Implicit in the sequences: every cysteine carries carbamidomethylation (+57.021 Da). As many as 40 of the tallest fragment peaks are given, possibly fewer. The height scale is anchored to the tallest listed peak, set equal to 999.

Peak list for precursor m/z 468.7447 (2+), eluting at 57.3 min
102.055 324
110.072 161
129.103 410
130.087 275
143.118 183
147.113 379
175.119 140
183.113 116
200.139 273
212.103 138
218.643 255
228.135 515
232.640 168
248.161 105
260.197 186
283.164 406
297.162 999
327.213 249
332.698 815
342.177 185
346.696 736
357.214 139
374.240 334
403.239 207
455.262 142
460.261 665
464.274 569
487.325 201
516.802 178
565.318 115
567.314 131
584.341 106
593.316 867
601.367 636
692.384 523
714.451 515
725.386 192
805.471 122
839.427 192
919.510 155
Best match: PNSAYGVTK - 0.90
Chemical formula: C41H65N11O14 | Monoisotopic mass: 935.4712 Da | Mass error: +3.8 ppm | Protein: Carbonyl reductase [NADPH] 1 (Cbr1, P48758) | Residues: 190-198 | Species: Mus musculus
Matched peaks: 129.103 (y1-H2O), 130.087 (y1-NH3), 147.113 (y1), 212.103 (b2), 248.161 (y2), 567.314 (y5), 725.386 (y7), 839.427 (y8)

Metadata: The biological source of the sample is Mus musculus. Sample conditions: genotype: wild type; health: healthy. Digested with trypsin. For these measurements the instrument was Q Exactive HF-X and fragmentation was done by HCD.